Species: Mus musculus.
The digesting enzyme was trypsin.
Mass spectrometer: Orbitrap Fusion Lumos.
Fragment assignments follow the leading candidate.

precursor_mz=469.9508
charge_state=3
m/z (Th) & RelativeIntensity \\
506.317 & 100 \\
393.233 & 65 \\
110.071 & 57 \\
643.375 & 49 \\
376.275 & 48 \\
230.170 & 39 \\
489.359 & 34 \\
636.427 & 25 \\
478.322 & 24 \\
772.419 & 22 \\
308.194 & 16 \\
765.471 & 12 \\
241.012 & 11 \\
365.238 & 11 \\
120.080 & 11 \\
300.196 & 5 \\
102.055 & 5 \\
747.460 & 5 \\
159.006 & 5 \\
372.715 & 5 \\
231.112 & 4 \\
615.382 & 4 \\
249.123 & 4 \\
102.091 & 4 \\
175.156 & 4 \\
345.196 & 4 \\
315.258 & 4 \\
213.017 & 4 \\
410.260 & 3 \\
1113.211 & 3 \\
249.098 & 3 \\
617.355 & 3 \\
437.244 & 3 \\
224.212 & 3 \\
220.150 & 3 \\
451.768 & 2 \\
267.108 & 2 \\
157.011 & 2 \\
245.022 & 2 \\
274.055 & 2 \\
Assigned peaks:
102.055,immonium E
110.071,immonium H
120.080,immonium F
230.170,cleaved tag
249.098,int. HE-H2O
267.108,int. HE
365.238,a1
376.275,y1
393.233,b1
451.768,y5(2+)
478.322,a2
489.359,y2
506.317,b2
615.382,a3
636.427,y3
643.375,b3
747.460,y4-H2O
765.471,y4
772.419,b4
Sequence: (+229.16)-YIHEFLK(+229.16)
Assignment confidence: 0.99
Modifications: a TMT 6/10/11-plex tag on the N-terminus and a TMT 6/10/11-plex tag on K7; Matched intensity: 85%; Precursor neutral mass: 1406.831 Da; Order not fixed by the main ion series: none